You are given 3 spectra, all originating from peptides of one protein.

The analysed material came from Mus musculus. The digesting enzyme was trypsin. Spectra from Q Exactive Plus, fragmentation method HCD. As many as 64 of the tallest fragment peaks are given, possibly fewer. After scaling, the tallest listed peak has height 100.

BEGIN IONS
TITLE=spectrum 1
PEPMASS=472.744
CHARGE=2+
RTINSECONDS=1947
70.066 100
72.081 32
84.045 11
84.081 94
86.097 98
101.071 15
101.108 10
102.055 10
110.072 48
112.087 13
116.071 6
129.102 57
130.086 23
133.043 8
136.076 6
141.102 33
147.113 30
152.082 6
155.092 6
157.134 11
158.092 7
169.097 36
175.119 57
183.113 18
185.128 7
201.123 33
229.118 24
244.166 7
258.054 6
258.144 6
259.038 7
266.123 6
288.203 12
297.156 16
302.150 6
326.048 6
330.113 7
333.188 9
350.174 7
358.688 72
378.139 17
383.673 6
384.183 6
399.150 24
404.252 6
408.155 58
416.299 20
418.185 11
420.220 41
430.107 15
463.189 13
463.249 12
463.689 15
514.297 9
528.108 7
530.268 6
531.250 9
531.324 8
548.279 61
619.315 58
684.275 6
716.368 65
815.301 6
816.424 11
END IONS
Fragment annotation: [(70.066, "imm. P"), (84.045, "imm. Q-NH3"), (86.097, "imm. L/I"), (101.071, "imm. Q"), (112.087, "imm. R-NH3"), (141.102, "int(PA-CO)"), (158.092, "y1-NH3+"), (169.097, "int(PA)"), (175.119, "y1+"), (201.123, "a2+"), (229.118, "b2+"), (297.156, "int(PAQ)"), (333.188, "y3+"), (350.174, "y7-NH3++"), (358.688, "y7++"), (420.220, "y4+"), (530.268, "y5-H2O+"), (531.250, "y5-NH3+"), (548.279, "y5+"), (619.315, "y6+"), (716.368, "y7+")]
Hits: {"LDPAQSASR": 0.99}

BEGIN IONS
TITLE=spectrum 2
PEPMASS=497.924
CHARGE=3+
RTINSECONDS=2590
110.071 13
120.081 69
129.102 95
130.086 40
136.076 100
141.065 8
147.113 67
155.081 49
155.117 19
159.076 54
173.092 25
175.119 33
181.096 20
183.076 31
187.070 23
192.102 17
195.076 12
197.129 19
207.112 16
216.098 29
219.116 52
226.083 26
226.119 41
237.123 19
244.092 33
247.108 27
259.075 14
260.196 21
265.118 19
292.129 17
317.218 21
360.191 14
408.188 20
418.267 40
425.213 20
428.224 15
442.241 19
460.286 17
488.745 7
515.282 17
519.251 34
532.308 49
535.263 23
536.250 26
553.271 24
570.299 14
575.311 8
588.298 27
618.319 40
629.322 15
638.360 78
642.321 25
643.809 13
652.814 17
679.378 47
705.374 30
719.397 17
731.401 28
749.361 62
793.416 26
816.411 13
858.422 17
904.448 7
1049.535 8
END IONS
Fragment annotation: [(120.081, "imm. F"), (129.102, "y1-H2O+"), (130.086, "y1-NH3+"), (147.113, "y1+"), (173.092, "a2+"), (183.076, "b2-H2O+"), (260.196, "y2+"), (317.218, "y3+"), (418.267, "y4+"), (425.213, "b4-H2O+"), (442.241, "int(ANKQ)"), (515.282, "y5-NH3+"), (532.308, "y5+"), (553.271, "b5-H2O+"), (679.378, "y6+"), (793.416, "y7+"), (904.448, "y8-NH3+"), (1049.535, "y9+")]
Hits: {"EANKQQNFNTGIK": 0.99}

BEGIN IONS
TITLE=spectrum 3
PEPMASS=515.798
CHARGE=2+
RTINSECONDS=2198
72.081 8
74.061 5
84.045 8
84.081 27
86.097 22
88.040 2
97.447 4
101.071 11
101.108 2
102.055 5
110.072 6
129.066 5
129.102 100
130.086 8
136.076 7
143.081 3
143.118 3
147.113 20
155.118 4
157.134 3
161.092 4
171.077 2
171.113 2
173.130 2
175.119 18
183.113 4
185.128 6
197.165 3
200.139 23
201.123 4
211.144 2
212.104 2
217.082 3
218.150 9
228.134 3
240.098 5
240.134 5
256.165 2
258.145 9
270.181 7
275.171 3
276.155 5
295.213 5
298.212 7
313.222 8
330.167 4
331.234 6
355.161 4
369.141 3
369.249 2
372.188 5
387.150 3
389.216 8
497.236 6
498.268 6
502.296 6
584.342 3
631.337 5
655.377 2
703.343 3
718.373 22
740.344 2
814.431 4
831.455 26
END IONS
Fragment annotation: [(84.045, "imm. E-H2O"), (84.081, "imm. K-NH3"), (86.097, "imm. L/I"), (101.071, "imm. Q"), (101.108, "imm. K"), (102.055, "imm. E"), (129.102, "y1-H2O+"), (130.086, "y1-NH3+"), (147.113, "y1+"), (183.113, "b2-NH3+"), (200.139, "b2+"), (258.145, "y2-NH3+"), (275.171, "y2+"), (295.213, "b3-H2O+"), (313.222, "b3+"), (330.167, "int(LSE)"), (372.188, "y3-NH3+"), (389.216, "y3+"), (502.296, "y4+"), (631.337, "y5+"), (718.373, "y6+"), (814.431, "y7-NH3+"), (831.455, "y7+")]
Hits: {"AKLSELNQK": 0.99}

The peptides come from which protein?
Spectrin alpha chain, non-erythrocytic 1 (Sptan1, P16546).